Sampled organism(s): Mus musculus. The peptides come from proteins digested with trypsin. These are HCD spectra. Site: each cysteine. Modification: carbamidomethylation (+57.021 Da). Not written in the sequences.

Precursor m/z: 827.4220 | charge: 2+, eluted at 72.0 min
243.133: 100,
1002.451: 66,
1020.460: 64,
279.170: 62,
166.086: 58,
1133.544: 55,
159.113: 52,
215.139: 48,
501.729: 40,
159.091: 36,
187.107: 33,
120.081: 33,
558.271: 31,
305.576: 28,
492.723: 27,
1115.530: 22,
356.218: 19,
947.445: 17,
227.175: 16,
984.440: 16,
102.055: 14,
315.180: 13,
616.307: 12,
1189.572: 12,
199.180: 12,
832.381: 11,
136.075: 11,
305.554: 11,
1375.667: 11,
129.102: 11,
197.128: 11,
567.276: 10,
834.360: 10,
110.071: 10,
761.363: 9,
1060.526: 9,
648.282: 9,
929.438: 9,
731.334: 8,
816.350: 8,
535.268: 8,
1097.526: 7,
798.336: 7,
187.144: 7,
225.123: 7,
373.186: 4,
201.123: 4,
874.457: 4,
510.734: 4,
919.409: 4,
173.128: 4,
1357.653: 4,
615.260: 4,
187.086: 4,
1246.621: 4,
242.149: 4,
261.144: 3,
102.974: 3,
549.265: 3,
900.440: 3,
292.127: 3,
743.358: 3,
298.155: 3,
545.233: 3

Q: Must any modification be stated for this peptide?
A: No.

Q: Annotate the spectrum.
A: 166.086 = y1; 279.170 = y2; 187.107 = b2; 373.186 = b3; 616.307 = b5; 731.334 = b6; 832.381 = b7; 919.409 = b8; 1020.460 = b9; 510.734 = b9^2; 1133.544 = b10; 567.276 = b10^2; 1246.621 = b11; 1375.667 = b12; 1002.451 = b9-H2O; 501.729 = b9-H2O^2; 1115.530 = b10-H2O; 558.271 = b10-H2O^2; 1357.653 = b12-H2O; 159.113 = a2; 187.144 = int. TI-CO; 197.128 = int. TI-H2O; 199.180 = int. IL-CO; 215.139 = int. TI; 225.123 = int. LE-H2O; 227.175 = int. IL; 243.133 = int. LE; 315.180 = int. WK; 356.218 = int. ILE; 545.233 = int. WKDD; 102.055 = imm(E); 120.081 = imm(F); 159.091 = imm(W)

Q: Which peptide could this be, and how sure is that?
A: SVWKDDTSTILELF
Certainty: very strong, 99%
Runners-up: none in contention

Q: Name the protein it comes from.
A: Titin (Ttn, A2ASS6), residues 5703 to 5716.

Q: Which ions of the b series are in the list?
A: b2, b3, b5, b6, b7, b8, b9, b10, b11 and b12.

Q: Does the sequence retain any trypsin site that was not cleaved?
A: 1 skipped, after K4.